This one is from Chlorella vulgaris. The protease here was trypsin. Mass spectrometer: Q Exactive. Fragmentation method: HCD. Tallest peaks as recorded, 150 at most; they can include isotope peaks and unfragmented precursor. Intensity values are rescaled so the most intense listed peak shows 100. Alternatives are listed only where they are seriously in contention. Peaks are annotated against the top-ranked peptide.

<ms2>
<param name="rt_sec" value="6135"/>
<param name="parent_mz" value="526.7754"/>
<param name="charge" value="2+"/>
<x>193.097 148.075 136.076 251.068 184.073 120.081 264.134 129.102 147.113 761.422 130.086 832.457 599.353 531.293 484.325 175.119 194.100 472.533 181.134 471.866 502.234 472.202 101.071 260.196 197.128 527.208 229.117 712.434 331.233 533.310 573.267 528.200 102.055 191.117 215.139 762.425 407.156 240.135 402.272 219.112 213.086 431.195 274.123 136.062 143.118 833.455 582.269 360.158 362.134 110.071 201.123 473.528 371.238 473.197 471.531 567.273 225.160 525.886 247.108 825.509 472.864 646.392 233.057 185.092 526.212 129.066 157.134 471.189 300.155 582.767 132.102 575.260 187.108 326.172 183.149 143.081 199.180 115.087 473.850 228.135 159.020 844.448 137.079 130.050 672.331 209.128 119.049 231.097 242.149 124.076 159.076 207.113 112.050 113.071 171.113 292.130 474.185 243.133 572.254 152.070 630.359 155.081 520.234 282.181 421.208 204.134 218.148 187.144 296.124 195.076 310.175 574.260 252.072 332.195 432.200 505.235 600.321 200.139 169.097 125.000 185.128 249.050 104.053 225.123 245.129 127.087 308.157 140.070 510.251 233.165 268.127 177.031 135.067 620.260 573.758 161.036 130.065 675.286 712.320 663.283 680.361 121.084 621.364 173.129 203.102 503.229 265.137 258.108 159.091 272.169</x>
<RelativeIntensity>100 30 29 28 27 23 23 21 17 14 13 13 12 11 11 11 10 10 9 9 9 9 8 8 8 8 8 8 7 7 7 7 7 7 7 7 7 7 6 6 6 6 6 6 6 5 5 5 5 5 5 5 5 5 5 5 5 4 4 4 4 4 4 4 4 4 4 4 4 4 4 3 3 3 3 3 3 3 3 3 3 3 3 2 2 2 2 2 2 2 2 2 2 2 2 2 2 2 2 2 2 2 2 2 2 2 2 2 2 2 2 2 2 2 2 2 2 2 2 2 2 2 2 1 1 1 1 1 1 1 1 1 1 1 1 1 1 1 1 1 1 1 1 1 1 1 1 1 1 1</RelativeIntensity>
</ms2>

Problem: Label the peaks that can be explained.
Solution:
- imm M, 104.053
- y1-H2O, 129.102
- y1-NH3, 130.086
- imm Y, 136.076
- imm Y isotope, 137.079
- y1, 147.113
- a1, 193.097
- a1 isotope, 194.100
- y2, 260.196
- a2, 264.134
- a2 isotope, 265.137
- int. MAA, 274.123
- b2, 292.130
- int. ADI, 300.155
- y3, 331.233
- int. DIM, 360.158
- y4, 402.272
- b3, 407.156
- int. ADIM, 431.195
- int. ADIM isotope, 432.200
- b4-H2O, 502.234
- b4, 520.234
- y5, 533.310
- y6, 646.392
- y7, 761.422
- y7 isotope, 762.425
- y8, 832.457
- y8 isotope, 833.455

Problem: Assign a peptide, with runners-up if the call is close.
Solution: [Carbamidomethyl]-YADIMAALK
How sure: fairly high

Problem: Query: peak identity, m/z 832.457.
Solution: You are looking at y8 at m/z 832.457, which corresponds to the last 8 residues (ADIMAALK), charge 1+.

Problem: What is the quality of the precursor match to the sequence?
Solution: Error -0.9 ppm vs. calculated m/z 526.7759.

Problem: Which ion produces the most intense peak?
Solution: The ion at m/z 193.097 is a1, corresponding to the first residue (Y), charge 1+, minus CO.

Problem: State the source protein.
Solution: Glyceraldehyde-3-phosphate dehydrogenase (D9Q98_008926, A0A9D4YTN3), residues 256 to 264.